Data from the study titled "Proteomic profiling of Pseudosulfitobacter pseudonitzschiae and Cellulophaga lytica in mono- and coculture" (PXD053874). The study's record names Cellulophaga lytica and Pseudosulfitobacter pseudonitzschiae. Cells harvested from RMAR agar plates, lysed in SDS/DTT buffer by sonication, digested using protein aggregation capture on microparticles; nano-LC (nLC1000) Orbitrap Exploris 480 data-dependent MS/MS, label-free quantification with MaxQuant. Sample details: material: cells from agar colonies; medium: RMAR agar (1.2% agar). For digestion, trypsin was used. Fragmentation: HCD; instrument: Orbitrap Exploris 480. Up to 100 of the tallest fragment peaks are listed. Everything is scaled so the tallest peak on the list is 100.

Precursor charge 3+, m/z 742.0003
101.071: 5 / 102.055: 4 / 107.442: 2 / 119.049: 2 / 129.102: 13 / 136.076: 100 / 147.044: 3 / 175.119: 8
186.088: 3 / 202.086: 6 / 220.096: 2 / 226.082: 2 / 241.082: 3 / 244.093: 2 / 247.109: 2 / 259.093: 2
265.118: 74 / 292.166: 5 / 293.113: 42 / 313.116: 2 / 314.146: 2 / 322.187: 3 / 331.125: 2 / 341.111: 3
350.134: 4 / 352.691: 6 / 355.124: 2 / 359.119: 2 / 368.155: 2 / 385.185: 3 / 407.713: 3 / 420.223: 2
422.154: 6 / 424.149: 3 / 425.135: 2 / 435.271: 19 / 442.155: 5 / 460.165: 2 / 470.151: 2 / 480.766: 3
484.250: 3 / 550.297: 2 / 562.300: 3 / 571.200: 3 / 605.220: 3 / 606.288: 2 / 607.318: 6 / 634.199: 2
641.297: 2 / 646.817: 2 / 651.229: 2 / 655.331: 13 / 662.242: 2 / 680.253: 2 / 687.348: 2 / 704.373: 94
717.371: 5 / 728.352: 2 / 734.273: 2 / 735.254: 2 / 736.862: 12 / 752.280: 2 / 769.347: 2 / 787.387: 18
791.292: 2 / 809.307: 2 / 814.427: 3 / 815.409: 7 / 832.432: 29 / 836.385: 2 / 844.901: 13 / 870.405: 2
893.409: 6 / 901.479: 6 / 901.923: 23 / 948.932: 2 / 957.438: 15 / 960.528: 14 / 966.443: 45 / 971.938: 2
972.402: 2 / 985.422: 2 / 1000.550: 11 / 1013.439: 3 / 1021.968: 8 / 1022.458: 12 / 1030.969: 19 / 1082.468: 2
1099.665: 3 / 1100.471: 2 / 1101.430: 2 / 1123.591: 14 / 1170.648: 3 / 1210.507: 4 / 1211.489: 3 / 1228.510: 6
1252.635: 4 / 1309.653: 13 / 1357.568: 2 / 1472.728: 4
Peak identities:
  175.119 y1 +R
  322.187 y2 +F
  435.271 y3 +L
  550.297 y4 +D
  607.318 y5 +G
  704.373 y6 +P
  352.691 y6²⁺
  832.432 y7 +Q
  960.528 y8 +K
  480.766 y8²⁺
  1123.591 y9 +Y
  562.300 y9²⁺
  1252.635 y10 +E
  1309.653 y11 +G
  655.331 y11²⁺
  1472.728 y12 +Y
  736.862 y12²⁺
  787.387 y13²⁺ +T
  844.901 y14²⁺ +D
  901.923 y15²⁺ +N
  966.443 y16²⁺ +E
  1030.969 y17²⁺ +E
  293.113 b2 +YE
  422.154 b3 +E
  651.229 b5 +ND
  752.280 b6 +T
  687.348 y6-NH3
  814.427 y7-H2O
  815.409 y7-NH3
  407.713 y7-H2O²⁺
  646.817 y11-NH3²⁺
  728.352 y12-NH3²⁺
  836.385 y14-NH3²⁺
  893.409 y15-NH3²⁺
  957.438 y16-H2O²⁺
  1021.968 y17-H2O²⁺
  1022.458 y17-NH3²⁺
  634.199 b5-NH3
  735.254 b6-NH3
  265.118 a2
  226.082 EN-H2O internal
  241.082 EE-H2O internal
  244.093 EN internal
  259.093 EE internal
  292.166 YK internal
  313.116 NDT-H2O internal
  331.125 NDT internal
  341.111 END-H2O internal
  350.134 YGE internal
  359.119 END internal
  420.223 YKQ internal
  460.165 ENDT internal
  101.071 Q immonium
  102.055 E immonium
  136.076 Y immonium
Candidate: YEENDTYGEYKQPGDLFR
Estimated probability: 0.99
Chemical formula: C99H138N24O35
Precursor error: +1.5 ppm
Explained intensity: 83%
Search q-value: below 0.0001
Source protein: catalase (Celly_3031, F0RDA6)
Position in protein: 412-429
Observed mass: 2222.979 Da
Residues whose order the peaks leave open: none